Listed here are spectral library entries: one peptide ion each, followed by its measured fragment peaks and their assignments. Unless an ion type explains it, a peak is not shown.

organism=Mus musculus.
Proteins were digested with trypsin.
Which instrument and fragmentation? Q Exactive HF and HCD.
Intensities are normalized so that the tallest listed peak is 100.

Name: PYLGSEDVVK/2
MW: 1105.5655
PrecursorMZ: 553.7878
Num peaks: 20
129.102 41 y1-H2O
130.086 24 y1-NH3
136.075 44 imm(Y)
143.118 5 LG-CO internal
147.112 31 y1
171.112 9 LG internal
233.128 100 a2
240.134 5 LGS-H2O internal
246.180 11 y2
258.145 10 LGS internal
261.122 49 b2
332.108 5 SED internal
345.253 7 y3
374.206 6 b3
389.130 12 GSED internal
460.273 6 y4
733.366 28 y7
762.330 8 b7
846.451 35 y8
1009.515 17 y9
P(correct): 99%